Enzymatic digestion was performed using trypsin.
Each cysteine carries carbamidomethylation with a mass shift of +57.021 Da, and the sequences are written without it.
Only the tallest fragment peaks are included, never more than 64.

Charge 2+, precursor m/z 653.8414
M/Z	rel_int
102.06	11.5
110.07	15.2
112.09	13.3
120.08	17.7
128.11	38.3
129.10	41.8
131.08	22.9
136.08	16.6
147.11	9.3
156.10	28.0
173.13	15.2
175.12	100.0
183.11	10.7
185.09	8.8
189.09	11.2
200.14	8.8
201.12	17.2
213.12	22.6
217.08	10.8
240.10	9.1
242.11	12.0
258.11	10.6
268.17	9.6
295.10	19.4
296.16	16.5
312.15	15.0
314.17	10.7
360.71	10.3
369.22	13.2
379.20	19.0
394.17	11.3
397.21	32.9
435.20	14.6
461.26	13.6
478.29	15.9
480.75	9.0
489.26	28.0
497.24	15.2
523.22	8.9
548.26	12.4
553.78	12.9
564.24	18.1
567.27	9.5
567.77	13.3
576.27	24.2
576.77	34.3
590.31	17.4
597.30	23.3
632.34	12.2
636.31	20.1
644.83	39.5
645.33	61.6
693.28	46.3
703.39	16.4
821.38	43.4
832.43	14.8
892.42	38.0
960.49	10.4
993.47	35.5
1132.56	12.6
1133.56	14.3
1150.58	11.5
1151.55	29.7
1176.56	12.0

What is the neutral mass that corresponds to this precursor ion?
It is 1305.668 Da, since (m/z − 1.00728) × 2 gives that value.

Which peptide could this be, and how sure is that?
LSEQELEFRR
Estimated probability: 99%
Alternatives: -

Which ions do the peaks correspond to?
immonium E (102.06); immonium R-NH3 (112.09); immonium F (120.08); a2 (173.13); y1 (175.12); b2-H2O (183.11); b2 (201.12); b3-H2O (312.15); y5++ (360.71); y3-NH3 (461.26); y3 (478.29); y7-NH3++ (480.75); y7++ (489.26); y8++ (553.78); y4-NH3 (590.31); y9++ (597.30); precursor-NH3++ (645.33); y5-NH3 (703.39); y6-NH3 (832.43); y7-NH3 (960.49); b9 (1132.56); b9 iso1 (1133.56); y9-NH3 (1176.56)

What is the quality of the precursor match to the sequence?
Theory gives m/z 653.8411; the error is then +0.4 ppm.